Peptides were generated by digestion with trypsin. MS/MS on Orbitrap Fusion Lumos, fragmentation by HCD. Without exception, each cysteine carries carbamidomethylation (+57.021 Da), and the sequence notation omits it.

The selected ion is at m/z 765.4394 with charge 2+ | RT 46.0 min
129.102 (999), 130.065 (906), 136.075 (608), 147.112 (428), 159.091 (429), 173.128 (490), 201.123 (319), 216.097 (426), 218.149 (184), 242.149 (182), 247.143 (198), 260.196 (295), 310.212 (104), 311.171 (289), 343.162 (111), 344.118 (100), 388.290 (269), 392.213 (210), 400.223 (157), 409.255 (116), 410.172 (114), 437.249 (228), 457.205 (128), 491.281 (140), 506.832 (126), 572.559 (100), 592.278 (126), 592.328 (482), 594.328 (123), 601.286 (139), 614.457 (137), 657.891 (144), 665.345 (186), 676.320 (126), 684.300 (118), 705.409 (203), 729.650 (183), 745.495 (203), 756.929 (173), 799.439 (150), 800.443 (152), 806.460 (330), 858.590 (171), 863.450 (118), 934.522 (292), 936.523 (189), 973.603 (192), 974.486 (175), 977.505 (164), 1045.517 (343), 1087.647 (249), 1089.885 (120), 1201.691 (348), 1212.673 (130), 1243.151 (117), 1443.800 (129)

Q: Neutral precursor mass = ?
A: Neutral mass = 2 × (m/z − 1.00728) = 1528.864 Da.

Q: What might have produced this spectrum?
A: {"NTLNNDIMLIKLK": 0.99}

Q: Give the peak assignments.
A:
y1-H2O	129.102
y1	147.112
b2	216.097
y10	1201.691
y2	260.196
b3-H2O	311.171
y3	388.290
y9	1087.647
y6	745.495
y8	973.603
precursor-NH3 2+	756.929
y11 2+	657.891
y5	614.457
int(LNND)	457.205
int(NDI)	343.162
int(NND)	344.118

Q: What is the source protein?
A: Serine protease 1 (PRSS1, P00760, Bos taurus), residues 102 to 114.

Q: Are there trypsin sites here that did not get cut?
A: 1 missed: after K11.